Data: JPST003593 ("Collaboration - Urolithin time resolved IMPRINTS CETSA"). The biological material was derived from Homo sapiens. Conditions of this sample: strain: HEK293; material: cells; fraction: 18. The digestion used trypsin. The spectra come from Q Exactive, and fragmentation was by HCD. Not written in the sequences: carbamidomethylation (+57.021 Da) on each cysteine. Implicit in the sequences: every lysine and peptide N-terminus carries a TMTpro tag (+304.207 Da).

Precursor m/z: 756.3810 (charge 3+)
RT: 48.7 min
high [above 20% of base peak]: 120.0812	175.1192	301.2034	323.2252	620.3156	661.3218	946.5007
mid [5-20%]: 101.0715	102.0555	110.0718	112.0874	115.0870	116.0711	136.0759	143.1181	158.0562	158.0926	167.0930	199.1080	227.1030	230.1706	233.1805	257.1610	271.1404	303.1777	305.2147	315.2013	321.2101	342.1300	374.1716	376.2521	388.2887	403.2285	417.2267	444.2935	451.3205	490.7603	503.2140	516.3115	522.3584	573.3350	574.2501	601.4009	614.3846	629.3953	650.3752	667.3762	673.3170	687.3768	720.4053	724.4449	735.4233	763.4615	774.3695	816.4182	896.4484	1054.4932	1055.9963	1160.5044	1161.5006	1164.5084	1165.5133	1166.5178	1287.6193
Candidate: ERNEFPEDPEFEAVVR (confidence 90%)
Modifications: only the fixed ones; Molecular formula: C94[13C]7H152N24[15N]2O33; Precursor error: +0.9 ppm; Intensity explained: 52%; Protein's organism: Homo sapiens; Measured neutral mass: 2266.121 Da; Residues whose order the peaks leave open: E1-E4, P6-D8, P9-E10, A13-V15
Identified fragments:
m/z 102.0555: imm. E
m/z 112.0874: imm. R-NH3
m/z 120.0812: imm. F
m/z 158.0926: y1-NH3
m/z 175.1192: y1
m/z 199.1080: internal-PE-CO
m/z 227.1030: internal-PE
m/z 257.1610: y2-NH3
m/z 305.2147: cleaved tag
m/z 342.1300: internal-PED
m/z 374.1716: internal-EFP
m/z 417.2267: b4 2+
m/z 444.2935: y4
m/z 490.7603: b5 2+
m/z 503.2140: internal-EFPE
m/z 573.3350: y5
m/z 574.2501: internal-PEFEA
m/z 661.3218: b8 2+
m/z 673.3170: internal-PEFEAV
m/z 687.3768: b3-NH3
m/z 720.4053: y6
m/z 774.3695: b10 2+
m/z 816.4182: b4-NH3
m/z 946.5007: y8
m/z 1287.6193: y11